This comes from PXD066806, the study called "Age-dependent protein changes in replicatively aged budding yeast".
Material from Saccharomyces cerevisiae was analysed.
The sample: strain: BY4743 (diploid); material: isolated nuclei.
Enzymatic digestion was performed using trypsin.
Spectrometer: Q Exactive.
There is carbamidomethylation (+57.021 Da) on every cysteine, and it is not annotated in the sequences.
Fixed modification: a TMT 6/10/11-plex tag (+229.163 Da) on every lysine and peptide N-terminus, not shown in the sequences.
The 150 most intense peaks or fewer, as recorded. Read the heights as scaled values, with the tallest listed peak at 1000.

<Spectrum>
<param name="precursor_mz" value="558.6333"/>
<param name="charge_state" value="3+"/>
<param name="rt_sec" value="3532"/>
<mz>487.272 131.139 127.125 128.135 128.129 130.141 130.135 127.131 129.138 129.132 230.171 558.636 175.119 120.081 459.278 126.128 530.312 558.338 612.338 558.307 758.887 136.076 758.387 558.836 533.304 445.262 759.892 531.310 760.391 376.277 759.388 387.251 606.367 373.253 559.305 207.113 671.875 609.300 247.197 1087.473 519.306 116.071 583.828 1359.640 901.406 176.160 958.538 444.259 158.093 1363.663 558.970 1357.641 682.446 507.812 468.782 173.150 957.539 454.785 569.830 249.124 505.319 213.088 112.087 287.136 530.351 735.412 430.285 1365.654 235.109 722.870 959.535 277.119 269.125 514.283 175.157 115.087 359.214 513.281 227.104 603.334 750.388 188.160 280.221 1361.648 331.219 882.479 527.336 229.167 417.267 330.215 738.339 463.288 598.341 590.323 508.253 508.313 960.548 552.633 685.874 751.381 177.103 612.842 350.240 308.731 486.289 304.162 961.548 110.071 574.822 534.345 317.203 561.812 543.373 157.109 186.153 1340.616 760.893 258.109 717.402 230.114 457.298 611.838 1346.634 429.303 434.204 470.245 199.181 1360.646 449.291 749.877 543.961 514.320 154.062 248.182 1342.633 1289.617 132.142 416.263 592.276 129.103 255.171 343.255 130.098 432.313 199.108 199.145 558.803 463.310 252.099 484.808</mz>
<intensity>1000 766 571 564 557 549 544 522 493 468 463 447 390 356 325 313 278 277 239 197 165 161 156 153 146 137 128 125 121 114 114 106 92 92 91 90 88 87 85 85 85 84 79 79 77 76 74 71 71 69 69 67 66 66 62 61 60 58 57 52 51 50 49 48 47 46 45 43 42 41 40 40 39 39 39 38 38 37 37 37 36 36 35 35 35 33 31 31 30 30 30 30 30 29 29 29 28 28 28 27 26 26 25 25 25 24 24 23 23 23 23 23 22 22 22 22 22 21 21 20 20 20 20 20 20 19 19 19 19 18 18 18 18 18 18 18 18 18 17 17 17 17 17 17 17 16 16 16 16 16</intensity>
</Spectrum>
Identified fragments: y1 at 175.119 | y2 at 304.162 | y4 at 508.253 | y5 at 609.300 | y6 at 738.339 | y7 at 901.406 | y9 at 1087.473 | b3^2 at 387.251 | b4^2 at 468.782 | b5^2 at 533.304 | b6^2 at 583.828 | b7^2 at 612.338 | b8^2 at 685.874 | b9^2 at 750.388 | y1-18 at 157.109 | y1-17 at 158.093 | y2-17 at 287.136 | y3-17 at 434.204 | y5-17 at 592.276 | b6-18^2 at 574.822 | b7-18^2 at 603.334 | parent-18^3 at 552.633 | parent^3 at 558.636 | Imm-R-17 at 112.087 | Imm-F at 120.081 | Imm-Y at 136.076 | cleaved tag at 230.171 | tag reporter at 126.128 | tag reporter at 127.125 | tag reporter at 127.131 | tag reporter at 128.129 | tag reporter at 128.135 | tag reporter at 129.132 | tag reporter at 129.138 | tag reporter at 130.135 | tag reporter at 130.141 | tag reporter at 131.139 | tag reporter+i at 132.142 | parent^3+i at 558.970 | parent^3+2i at 559.305 | b7^2+i at 612.842
Candidate: KGEYETGFER (99%)
Chemical formula: C69[13C]8H118N16[15N]2O23; Monoisotopic mass: 1672.8826 Da; Mass error: -2.7 ppm; Explained intensity: 56%; Protein's organism: Saccharomyces cerevisiae; Observed mass: 1672.878 Da; Residues whose order the peaks leave open: G2-E3